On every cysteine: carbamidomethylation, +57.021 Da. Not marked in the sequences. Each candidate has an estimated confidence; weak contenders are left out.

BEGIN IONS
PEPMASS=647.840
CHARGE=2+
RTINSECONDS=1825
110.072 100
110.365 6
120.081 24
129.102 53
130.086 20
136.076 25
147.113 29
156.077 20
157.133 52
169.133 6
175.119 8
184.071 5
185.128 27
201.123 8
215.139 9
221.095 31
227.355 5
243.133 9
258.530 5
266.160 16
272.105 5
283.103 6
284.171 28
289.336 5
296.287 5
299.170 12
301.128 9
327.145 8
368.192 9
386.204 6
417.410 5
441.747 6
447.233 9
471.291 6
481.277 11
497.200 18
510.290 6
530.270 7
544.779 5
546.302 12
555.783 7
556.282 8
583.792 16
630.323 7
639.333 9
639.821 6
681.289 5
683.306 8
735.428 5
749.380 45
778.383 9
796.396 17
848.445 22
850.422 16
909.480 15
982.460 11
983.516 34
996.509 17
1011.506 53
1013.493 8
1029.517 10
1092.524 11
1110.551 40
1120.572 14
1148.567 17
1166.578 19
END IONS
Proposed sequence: ALNSIIDVYHK and a sodium ion in place of a proton (+21.982 Da), position not fixed by the fragments - 0.90
Species: Homo sapiens
Observed mass: 1293.665 Da
Matched peaks: 110.072 = immonium H | 129.102 = y(1)-H2O+ | 130.086 = y(1)-NH3+ | 136.076 = immonium Y | 147.113 = y(1)+ | 157.133 = a(2)+ | 185.128 = b(2)+ | 201.123 = SI internal | 266.160 = y(2)-H2O+ | 284.171 = y(2)+ | 299.170 = b(3)+ | 301.128 = YH internal | 368.192 = b(4)-H2O+ | 386.204 = b(4)+ | 447.233 = y(3)+ | 481.277 = b(5)-H2O+ | 546.302 = y(4)+ | 555.783 = y(9)++ | 556.282 = y(9)++ isotope | 639.333 = precursor-NH3++ | 683.306 = y(5)+ | 749.380 = b(7)+ | 778.383 = y(6)-H2O+ | 796.396 = y(6)+ | 848.445 = b(8)+ | 909.480 = y(7)+ | 983.516 = a(9)+ | 996.509 = y(8)+ | 1011.506 = b(9)+ | 1092.524 = y(9)-H2O+ | 1110.551 = y(9)+ | 1120.572 = a(10)+ | 1148.567 = b(10)+

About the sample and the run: Sample from Homo sapiens. Sample conditions: material: ancient dental calculus. Cleaved with trypsin.